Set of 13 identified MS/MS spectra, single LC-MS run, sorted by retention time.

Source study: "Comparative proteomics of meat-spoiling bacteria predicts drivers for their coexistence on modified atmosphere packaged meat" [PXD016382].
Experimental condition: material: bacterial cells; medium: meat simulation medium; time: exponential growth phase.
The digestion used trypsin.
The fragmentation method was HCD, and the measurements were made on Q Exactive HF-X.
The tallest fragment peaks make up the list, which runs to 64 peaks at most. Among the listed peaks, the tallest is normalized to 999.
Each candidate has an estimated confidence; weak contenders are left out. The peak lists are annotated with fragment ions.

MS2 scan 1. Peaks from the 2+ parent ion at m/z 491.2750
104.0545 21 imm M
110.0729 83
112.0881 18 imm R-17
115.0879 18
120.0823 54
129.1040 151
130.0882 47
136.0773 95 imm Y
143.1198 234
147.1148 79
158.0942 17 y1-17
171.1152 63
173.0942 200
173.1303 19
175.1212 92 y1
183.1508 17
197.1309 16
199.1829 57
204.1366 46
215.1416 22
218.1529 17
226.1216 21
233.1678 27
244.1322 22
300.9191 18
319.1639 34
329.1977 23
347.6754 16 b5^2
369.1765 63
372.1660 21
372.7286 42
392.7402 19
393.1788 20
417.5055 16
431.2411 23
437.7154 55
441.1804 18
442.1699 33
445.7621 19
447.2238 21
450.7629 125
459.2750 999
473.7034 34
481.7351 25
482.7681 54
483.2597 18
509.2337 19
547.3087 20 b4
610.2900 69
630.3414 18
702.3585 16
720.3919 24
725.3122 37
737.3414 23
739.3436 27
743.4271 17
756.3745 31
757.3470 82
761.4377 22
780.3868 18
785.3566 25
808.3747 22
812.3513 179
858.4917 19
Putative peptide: RLYNM(+15.99)IR
Posterior probability: 0.90
Elemental formula: C42H72N14O11S | Theoretical neutral mass: 980.5226 Da

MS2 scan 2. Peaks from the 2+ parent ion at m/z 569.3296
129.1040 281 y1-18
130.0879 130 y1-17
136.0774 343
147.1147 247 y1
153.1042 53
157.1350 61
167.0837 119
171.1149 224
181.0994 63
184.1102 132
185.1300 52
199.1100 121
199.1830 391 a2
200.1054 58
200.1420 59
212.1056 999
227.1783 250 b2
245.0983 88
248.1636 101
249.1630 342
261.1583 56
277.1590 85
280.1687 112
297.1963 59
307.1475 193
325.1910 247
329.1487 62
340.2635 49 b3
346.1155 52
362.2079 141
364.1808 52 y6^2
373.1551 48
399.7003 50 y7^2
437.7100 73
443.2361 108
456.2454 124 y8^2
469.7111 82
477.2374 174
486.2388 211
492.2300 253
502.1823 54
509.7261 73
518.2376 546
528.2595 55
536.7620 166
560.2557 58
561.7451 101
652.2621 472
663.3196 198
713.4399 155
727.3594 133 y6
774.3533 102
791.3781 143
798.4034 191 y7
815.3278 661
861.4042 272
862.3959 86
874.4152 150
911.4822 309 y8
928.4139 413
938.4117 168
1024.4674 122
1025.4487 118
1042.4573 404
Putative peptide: LILASNNQHK
Posterior probability: 0.90
Elemental formula: C49H84N16O15 | Theoretical neutral mass: 1136.6302 Da
Another precursor seems to contribute: TPM(+15.99)QWDNTK, charge 2, m/z 568.76; its peaks: 199.1100: b2, 248.1636: y2, 362.2079: y3, 477.2374: y4, 663.3196: y5, 791.3781: y6, 938.4117: y7

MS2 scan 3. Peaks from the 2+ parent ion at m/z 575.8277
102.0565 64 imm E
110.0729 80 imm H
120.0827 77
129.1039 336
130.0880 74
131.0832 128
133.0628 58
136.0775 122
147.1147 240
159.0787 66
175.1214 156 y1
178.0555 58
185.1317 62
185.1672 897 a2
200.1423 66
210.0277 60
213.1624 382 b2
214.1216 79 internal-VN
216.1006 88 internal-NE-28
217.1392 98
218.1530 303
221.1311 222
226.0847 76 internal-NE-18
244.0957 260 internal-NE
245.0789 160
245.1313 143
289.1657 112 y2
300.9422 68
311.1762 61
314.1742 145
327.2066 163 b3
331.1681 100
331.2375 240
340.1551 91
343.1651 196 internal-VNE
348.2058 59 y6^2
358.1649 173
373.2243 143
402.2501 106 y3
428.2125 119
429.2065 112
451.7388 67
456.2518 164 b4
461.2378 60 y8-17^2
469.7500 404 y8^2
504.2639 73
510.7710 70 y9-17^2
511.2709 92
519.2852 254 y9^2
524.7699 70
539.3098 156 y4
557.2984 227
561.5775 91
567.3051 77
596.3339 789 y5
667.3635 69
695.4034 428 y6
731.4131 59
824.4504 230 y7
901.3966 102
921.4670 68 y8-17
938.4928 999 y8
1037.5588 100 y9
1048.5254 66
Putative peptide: IVNEVGHINR
Posterior probability: 0.99
Elemental formula: C49H83N17O15 | Theoretical neutral mass: 1149.6255 Da

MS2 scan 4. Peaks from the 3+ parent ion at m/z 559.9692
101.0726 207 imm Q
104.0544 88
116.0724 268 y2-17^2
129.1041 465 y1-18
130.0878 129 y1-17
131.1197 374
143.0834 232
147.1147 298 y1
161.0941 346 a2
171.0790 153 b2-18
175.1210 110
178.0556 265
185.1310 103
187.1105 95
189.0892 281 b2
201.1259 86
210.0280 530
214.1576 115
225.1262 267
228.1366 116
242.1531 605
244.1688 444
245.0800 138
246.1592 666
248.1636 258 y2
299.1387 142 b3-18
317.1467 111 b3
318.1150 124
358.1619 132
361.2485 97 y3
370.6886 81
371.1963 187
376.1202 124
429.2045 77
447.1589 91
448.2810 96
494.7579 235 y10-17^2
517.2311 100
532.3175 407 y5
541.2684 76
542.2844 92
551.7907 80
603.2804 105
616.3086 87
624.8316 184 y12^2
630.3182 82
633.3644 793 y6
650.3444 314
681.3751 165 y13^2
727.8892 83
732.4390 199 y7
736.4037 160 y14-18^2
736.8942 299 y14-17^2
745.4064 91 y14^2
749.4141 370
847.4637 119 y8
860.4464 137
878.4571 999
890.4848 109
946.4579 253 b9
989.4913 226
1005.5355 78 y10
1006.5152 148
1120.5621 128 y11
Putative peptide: STQIKDGTDVTGNLTK
Posterior probability: 0.99
Elemental formula: C69H120N20O28 | Theoretical neutral mass: 1676.8581 Da

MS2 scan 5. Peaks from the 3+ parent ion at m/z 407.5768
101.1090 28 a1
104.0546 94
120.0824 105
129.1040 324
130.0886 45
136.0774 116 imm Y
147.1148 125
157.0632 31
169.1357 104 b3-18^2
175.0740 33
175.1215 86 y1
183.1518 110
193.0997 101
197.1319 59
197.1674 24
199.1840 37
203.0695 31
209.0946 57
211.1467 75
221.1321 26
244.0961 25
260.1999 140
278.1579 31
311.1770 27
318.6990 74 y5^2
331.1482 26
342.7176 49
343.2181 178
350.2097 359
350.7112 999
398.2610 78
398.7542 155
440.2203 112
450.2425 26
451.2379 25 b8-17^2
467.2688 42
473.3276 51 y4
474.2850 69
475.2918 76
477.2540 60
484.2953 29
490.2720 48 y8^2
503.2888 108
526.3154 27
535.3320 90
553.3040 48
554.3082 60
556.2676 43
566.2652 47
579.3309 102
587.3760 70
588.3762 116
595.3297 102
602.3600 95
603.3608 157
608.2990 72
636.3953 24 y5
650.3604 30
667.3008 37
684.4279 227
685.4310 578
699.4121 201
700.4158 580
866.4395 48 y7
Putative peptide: KILDDYGLKR
Posterior probability: 0.90
Elemental formula: C55H93N15O16 | Theoretical neutral mass: 1219.6925 Da
Another precursor seems to contribute: IPVNELK, charge 2, m/z 406.75; its peaks: 147.1148: y1, 211.1467: b2, 260.1999: y2, 503.2888: y4, 553.3040: b5, 602.3600: y5, 699.4121: y6

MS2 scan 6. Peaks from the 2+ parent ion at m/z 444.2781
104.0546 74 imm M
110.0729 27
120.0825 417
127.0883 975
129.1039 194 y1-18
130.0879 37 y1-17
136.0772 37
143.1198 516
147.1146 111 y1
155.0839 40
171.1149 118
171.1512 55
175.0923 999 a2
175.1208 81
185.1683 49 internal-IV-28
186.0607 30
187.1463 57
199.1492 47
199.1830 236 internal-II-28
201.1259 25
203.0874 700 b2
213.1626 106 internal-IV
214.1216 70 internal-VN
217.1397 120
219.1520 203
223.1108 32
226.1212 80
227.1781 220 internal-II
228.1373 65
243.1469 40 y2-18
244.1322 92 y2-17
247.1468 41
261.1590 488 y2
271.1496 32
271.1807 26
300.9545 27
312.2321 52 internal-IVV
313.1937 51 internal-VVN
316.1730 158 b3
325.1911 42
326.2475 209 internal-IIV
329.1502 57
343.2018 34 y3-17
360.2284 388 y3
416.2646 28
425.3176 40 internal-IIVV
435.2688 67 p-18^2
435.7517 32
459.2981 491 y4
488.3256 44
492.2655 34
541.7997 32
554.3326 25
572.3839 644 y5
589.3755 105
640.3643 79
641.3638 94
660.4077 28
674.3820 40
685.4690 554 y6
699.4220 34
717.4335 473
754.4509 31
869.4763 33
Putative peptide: AMIIVVNK
Posterior probability: 0.99
Elemental formula: C40H74N10O10S | Theoretical neutral mass: 886.5310 Da

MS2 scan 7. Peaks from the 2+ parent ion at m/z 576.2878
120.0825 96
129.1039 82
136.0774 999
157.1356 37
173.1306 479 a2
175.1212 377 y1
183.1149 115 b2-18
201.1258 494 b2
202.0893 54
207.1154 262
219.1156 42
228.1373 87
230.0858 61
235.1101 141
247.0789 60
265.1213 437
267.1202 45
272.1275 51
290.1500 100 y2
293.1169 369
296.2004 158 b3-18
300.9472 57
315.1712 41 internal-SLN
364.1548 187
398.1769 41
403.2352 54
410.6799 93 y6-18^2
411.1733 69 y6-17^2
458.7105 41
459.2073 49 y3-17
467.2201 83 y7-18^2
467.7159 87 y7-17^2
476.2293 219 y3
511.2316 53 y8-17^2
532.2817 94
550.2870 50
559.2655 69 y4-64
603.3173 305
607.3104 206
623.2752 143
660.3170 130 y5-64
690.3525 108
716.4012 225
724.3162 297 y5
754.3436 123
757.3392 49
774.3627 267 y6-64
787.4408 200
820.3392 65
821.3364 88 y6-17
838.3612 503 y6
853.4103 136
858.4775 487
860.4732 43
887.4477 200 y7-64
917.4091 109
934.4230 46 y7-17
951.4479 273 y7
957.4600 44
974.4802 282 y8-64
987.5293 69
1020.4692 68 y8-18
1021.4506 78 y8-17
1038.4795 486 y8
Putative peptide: ISLNTM(+15.99)WDR
Posterior probability: 0.99
Elemental formula: C49H78N14O16S | Theoretical neutral mass: 1150.5441 Da
Another precursor seems to contribute: YEAALAELDR, charge 2, m/z 575.80; its peaks: 293.1169: b2, 364.1548: b3, 403.2352: y3, 532.2817: y4, 603.3173: y5, 716.4012: y6, 787.4408: y7, 858.4775: y8, 987.5293: y9

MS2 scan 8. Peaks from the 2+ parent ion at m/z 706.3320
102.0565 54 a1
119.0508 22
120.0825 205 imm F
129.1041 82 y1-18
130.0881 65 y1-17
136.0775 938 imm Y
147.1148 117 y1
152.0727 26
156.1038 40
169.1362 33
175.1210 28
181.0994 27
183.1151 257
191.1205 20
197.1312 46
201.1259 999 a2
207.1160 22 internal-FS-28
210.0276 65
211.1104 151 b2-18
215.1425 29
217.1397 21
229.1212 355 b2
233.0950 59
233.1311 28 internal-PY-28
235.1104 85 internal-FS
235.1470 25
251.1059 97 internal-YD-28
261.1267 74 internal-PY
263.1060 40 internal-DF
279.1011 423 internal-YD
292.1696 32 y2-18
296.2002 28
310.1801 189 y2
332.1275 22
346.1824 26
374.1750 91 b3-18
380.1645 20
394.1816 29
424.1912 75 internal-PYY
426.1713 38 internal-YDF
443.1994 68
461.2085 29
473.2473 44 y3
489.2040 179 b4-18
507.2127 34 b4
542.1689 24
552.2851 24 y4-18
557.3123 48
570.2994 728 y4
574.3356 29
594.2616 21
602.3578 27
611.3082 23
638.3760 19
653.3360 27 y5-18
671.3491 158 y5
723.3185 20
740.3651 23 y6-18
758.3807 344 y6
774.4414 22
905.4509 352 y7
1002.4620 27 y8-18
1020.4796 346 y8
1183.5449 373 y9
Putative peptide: EVYDFSTPYYK
Posterior probability: 0.99
Elemental formula: C68H90N12O21 | Theoretical neutral mass: 1410.6343 Da

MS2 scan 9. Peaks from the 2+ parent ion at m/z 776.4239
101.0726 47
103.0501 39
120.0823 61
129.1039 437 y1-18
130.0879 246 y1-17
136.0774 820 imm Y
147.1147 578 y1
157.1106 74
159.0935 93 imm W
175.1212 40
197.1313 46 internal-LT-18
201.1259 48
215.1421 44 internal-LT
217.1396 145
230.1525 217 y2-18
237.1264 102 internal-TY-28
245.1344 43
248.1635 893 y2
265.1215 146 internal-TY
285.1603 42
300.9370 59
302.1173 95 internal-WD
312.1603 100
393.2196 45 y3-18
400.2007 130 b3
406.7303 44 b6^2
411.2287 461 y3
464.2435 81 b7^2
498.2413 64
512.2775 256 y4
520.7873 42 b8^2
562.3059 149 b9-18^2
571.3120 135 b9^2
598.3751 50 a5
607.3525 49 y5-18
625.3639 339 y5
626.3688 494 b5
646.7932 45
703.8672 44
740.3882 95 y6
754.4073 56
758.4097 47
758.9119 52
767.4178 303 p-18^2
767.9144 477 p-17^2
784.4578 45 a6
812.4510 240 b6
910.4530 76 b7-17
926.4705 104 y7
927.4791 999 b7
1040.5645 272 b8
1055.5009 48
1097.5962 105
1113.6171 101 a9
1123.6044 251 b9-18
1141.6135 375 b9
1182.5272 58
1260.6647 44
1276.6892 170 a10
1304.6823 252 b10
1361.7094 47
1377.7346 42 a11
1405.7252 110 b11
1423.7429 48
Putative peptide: RNELLWDLTYTK
Posterior probability: 0.99
Elemental formula: C71H110N18O21 | Theoretical neutral mass: 1550.8093 Da | Species: Leuconostoc gelidum

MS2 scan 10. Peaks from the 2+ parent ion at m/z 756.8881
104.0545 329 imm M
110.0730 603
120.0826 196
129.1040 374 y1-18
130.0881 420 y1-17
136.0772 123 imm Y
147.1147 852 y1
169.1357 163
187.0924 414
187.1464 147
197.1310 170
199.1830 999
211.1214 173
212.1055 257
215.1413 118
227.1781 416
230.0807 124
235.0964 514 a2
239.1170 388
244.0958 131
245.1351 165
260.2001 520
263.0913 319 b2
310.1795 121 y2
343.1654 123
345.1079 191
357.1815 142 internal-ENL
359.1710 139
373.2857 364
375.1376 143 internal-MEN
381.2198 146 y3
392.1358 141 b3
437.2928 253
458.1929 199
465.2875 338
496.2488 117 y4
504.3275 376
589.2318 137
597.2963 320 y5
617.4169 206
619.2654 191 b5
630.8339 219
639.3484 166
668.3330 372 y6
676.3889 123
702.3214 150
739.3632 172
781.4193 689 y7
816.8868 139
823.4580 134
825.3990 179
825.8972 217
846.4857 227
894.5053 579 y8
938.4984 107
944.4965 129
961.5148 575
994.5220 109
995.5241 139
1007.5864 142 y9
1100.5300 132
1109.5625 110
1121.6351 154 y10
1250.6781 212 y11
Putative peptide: MMENLILATDAYK
Posterior probability: 0.99
Elemental formula: C66H109N15O21S2 | Theoretical neutral mass: 1511.7364 Da | Species: Leuconostoc gelidum

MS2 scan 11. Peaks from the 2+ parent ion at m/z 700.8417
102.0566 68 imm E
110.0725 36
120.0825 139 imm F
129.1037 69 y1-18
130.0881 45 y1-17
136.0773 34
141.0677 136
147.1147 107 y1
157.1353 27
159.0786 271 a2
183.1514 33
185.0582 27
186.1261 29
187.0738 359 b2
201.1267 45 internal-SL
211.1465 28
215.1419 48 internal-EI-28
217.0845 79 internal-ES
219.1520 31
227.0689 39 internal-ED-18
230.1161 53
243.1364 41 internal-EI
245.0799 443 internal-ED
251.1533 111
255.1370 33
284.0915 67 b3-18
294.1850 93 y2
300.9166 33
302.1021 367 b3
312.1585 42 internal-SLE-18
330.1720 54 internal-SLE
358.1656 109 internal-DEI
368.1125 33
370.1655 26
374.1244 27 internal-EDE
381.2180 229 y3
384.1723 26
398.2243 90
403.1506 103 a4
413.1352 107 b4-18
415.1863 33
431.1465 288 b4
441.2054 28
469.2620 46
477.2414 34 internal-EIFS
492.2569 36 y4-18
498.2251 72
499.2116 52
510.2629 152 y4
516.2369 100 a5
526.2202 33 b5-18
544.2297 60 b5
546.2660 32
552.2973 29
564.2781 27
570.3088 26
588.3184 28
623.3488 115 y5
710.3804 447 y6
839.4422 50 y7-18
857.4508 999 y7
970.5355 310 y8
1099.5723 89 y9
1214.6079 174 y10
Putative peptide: GEDEIFSLESFK
Posterior probability: 0.99
Elemental formula: C63H93N13O23 | Theoretical neutral mass: 1399.6507 Da

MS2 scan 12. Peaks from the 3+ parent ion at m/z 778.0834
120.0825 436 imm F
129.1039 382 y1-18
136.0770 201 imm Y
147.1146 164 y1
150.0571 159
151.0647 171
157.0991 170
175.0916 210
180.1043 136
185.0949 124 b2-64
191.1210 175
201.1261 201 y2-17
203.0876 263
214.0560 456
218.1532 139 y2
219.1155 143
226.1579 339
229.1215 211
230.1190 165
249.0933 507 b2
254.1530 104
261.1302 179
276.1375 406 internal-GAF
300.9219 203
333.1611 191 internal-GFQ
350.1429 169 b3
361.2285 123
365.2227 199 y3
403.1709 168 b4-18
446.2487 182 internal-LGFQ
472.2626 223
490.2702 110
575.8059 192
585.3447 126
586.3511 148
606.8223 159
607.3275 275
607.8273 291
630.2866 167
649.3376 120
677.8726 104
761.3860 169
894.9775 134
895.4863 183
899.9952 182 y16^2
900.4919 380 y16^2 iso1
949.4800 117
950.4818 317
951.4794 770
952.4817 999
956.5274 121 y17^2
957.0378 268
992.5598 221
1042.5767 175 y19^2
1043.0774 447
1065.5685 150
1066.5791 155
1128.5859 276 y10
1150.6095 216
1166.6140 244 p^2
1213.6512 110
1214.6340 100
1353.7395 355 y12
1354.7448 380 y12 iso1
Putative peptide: TM(+15.99)TALGFQIPKPDGAFYIFAK
Posterior probability: 0.90
Elemental formula: C111H166N24O29S | Theoretical neutral mass: 2331.1973 Da

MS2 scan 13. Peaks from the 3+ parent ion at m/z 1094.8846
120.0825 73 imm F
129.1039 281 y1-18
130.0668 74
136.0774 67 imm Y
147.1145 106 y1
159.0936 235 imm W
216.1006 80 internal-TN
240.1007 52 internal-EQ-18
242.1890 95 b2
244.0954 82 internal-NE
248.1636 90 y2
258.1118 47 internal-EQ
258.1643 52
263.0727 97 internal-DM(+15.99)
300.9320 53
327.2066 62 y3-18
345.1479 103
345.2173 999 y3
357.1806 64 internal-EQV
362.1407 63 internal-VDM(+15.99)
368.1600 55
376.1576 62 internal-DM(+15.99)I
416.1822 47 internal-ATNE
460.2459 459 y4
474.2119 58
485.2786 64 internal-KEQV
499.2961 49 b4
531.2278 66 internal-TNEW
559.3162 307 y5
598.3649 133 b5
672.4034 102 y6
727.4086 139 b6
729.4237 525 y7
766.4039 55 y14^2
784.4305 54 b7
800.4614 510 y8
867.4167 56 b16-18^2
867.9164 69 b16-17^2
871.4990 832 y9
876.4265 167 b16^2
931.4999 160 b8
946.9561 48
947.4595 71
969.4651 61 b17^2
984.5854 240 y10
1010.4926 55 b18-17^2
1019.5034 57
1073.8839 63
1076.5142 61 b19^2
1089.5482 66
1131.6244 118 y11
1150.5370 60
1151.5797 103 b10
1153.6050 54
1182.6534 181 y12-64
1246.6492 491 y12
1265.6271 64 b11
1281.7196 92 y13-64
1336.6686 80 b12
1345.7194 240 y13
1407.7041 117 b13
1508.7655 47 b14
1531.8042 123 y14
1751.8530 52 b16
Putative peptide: LKEQVEGFGYNAATNEWVDM(+15.99)IAAGIVDPTK
Posterior probability: 0.99
Elemental formula: C146H224N36O48S | Theoretical neutral mass: 3281.5914 Da